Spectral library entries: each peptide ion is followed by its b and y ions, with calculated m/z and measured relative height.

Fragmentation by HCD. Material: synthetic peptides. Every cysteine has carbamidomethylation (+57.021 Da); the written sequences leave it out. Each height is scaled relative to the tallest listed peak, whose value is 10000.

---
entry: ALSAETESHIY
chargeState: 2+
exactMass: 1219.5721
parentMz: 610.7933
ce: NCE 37
mz_values: [185.128, 272.160, 432.224, 519.256, 749.346, 878.389, 1036.458]
intensity_values: [10000, 2612, 2260, 2072, 1837, 969, 2177]
ion: ["b2", "b3", "y3", "y4", "y6", "y7", "y9"]

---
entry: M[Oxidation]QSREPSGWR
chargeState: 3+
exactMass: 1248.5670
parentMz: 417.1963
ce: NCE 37
mz_values: [175.119, 276.101, 301.656, 361.198, 418.220, 444.228, 487.744, 505.252, 519.234, 551.773, 602.305, 648.277, 731.347]
intensity_values: [10000, 300, 881, 1742, 6382, 1007, 6362, 6216, 325, 1495, 8716, 253, 1511]
ion: ["y1", "b2", "y5^2+", "y2", "y3", "y7^2+", "y8^2+", "y4", "b4", "y9^2+", "y5", "b5", "y6"]

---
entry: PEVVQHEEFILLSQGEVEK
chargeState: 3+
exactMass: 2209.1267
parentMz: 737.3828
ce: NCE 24
mz_values: [147.113, 227.103, 276.155, 326.171, 388.693, 410.203, 445.235, 474.725, 501.777, 548.259, 561.288, 604.801, 631.853, 661.343, 689.346, 690.357, 717.885, 761.401, 776.378, 889.463, 942.989, 948.442, 1002.547, 1095.510, 1115.631, 1208.595, 1321.679]
intensity_values: [1367, 1278, 592, 802, 640, 1082, 765, 1974, 803, 8584, 2191, 8936, 817, 5557, 1936, 1138, 2076, 1061, 10000, 7021, 685, 820, 4080, 1960, 651, 2200, 1547]
ion: ["y1", "b2", "y2", "b3", "y7^2+", "b7^2+", "y8^2+", "b8^2+", "y9^2+", "b9^2+", "y5", "b10^2+", "y11^2+", "b11^2+", "y6", "b6", "b12^2+", "b13^2+", "y7", "y8", "y16^2+", "b8", "y9", "b9", "y10", "b10", "b11"]

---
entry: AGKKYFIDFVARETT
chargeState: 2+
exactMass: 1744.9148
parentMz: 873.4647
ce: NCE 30
mz_values: [120.066, 221.113, 257.161, 385.256, 506.257, 548.319, 577.294, 676.362, 695.388, 698.890, 745.388, 763.412, 808.472, 809.435, 813.936, 823.431, 837.946, 923.499, 938.458, 1051.542, 1070.567, 1169.635, 1198.610, 1240.672, 1361.674, 1489.769]
intensity_values: [144, 182, 2383, 3792, 1056, 5083, 1869, 1144, 2329, 682, 3252, 1195, 1918, 2086, 2172, 5659, 703, 1418, 5405, 5254, 336, 439, 9009, 270, 10000, 2054]
ion: ["y1", "y2", "b3", "b4", "y4", "b5", "y5", "y6", "b6", "b12^2+", "y12^2+", "b13^2+", "b7", "y13^2+", "b14^2+", "y7", "y14^2+", "b8", "y8", "y9", "b9", "b10", "y10", "b11", "y11", "y12"]